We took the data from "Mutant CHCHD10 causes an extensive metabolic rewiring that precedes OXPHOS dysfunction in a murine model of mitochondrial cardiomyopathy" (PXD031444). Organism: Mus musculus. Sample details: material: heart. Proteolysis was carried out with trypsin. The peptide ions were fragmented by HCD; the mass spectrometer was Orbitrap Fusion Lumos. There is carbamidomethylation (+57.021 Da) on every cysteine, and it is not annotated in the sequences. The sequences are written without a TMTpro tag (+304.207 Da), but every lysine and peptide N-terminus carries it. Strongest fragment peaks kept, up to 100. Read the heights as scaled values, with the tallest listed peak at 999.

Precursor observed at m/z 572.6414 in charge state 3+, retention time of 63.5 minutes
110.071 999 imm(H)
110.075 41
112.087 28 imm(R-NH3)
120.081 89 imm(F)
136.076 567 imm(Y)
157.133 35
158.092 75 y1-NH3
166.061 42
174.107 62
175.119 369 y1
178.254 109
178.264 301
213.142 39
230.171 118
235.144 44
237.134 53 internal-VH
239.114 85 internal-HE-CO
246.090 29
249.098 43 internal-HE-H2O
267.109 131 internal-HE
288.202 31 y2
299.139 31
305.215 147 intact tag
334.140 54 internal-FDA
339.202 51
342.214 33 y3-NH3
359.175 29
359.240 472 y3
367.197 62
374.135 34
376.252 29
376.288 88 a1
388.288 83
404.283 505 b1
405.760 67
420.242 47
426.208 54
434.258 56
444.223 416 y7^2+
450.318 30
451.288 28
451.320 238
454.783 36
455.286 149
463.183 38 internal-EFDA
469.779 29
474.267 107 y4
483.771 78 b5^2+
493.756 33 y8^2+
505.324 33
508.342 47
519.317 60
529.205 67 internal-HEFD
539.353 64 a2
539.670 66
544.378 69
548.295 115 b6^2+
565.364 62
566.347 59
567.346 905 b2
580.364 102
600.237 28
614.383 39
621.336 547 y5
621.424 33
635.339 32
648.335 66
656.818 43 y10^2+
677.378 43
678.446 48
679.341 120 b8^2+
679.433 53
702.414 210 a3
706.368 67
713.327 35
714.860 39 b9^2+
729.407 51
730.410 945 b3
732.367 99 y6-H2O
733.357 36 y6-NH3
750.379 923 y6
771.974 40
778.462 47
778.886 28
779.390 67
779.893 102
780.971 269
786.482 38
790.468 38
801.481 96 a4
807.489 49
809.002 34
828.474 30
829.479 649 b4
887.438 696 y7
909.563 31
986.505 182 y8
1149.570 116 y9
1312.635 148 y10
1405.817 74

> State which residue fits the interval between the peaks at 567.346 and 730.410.
Here the gap is 163.064, a match for tyrosine (Y) with its residue mass of 163.063.

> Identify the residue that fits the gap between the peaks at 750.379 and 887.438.
Taking the difference yields 137.059, in agreement with histidine (H), residue mass 137.059.

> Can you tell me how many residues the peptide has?
11 residues long.

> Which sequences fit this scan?
1. VYYVHEFDALR, 99%

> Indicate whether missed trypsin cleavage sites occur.
The peptide contains none.

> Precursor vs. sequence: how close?
Error +1.2 ppm vs. calculated m/z 572.6407.

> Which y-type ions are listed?
y1, y2, y3, y4, y5, y6, y7, y8, y9 and y10.